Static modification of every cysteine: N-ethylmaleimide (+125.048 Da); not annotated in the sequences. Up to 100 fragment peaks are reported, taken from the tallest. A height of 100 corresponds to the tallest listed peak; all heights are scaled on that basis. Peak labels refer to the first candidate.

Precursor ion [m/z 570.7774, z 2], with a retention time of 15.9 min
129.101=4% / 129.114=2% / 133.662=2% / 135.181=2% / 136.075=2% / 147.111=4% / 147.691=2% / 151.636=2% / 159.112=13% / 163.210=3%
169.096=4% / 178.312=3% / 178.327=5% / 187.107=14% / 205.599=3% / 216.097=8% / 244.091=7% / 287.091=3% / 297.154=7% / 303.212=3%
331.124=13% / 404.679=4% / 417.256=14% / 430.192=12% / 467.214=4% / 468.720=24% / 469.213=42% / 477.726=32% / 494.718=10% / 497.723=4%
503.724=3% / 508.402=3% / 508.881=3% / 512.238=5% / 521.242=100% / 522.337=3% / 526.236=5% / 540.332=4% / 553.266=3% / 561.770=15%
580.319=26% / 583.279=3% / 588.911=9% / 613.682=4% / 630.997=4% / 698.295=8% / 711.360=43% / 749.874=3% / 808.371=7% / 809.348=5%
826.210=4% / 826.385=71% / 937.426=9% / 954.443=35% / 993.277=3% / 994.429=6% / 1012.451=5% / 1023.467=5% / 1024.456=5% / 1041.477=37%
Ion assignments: 129.101 (y1-H2O) | 129.114 (imm R) | 136.075 (imm Y) | 147.111 (y1) | 159.112 (a2) | 169.096 (b2-H2O) | 187.107 (b2) | 216.097 (internal SQ) | 244.091 (internal QD) | 297.154 (b3-H2O) | 303.212 (y2) | 331.124 (internal SQD) | 417.256 (y3) | 430.192 (b4) | 468.720 (y7-H2O^2) | 469.213 (y7-NH3^2) | 477.726 (y7^2) | 497.723 (b8^2) | 512.238 (y8-H2O^2) | 521.242 (y8^2) | 561.770 (p-H2O^2) | 580.319 (y4) | 711.360 (y5) | 808.371 (y6-H2O) | 826.385 (y6) | 937.426 (y7-NH3) | 954.443 (y7) | 1023.467 (y8-H2O) | 1024.456 (y8-NH3) | 1041.477 (y8)
Leading candidate: VSQDMYNRK (prob. 0.99)
Formula: C47H77N15O16S
Theoretical neutral mass: 1139.5393 Da
Precursor error: +0.8 ppm
Intensity explained: 83%
Bonds covered: 8 of 8
Residues the ladder does not order: none

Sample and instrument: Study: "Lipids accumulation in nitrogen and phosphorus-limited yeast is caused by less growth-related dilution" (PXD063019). Organisms in this study: Yarrowia lipolytica and Rhodotorula toruloides. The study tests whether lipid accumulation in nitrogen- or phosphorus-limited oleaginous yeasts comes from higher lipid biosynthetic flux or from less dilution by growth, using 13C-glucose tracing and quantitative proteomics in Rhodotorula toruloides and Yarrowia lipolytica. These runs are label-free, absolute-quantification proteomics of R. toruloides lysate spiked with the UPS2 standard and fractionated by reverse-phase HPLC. Experimental condition: strain: IFO0880; material: cells; method: label-free data-dependent acquisition, Orbitrap Fusion Lumos. Proteins were subjected to digestion with trypsin. The spectra were recorded with HCD fragmentation.